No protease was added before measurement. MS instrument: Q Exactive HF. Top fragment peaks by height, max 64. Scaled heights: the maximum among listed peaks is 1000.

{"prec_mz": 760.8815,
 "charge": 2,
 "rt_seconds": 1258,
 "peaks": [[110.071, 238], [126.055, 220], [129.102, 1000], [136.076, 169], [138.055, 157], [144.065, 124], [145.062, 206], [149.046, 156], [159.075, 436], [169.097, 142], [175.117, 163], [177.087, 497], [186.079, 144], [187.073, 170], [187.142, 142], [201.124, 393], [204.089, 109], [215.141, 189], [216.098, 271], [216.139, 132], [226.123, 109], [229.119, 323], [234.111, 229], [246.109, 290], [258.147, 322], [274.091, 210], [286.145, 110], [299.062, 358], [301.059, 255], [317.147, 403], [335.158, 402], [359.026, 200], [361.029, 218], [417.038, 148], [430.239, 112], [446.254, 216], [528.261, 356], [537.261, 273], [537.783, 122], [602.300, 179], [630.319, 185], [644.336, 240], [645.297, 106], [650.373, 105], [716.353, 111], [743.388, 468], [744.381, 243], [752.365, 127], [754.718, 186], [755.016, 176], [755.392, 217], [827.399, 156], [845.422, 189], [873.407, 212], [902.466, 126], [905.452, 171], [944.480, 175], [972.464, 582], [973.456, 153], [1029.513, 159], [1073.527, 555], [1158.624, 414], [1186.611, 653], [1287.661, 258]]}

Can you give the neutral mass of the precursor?
With 1.00728 as the proton mass, (m/z − 1.00728) × 2 = 1519.748 Da.

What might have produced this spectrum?
VEGSTDRQVTITGSA
Est. probability: 99%

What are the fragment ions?
1186.611 [b11]; 972.464 [b9]; 1073.527 [b10]; 177.087 [y2]; 159.075 [y2-18]; 1158.624 [a11]; 317.147 [y4-18]; 335.158 [y4]; 201.124 [a2]; 528.261 [b10-18^2+]; 229.119 [b2]; 258.147 [a3]; 246.109 [GST internal]; 537.261 [b10^2+]; 216.098 [y3-18]; 1287.661 [b12]; 644.336 [b12^2+]; 234.111 [y3]; 873.407 [b8]; 145.062 [GS internal]; 215.141 [TI internal]; 944.480 [a9]; 187.073 [EG internal]; 1029.513 [y10-18]; 752.365 [prec-17^2+]; 716.353 [b14^2+]; 286.145 [b3]

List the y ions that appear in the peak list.
y2, y3 and y4.

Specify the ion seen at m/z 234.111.
What appears at m/z 234.111 is y3, namely the last 3 residues (GSA), charge 1+.

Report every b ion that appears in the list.
b2, b3, b8, b9, b10, b11, b12 and b14.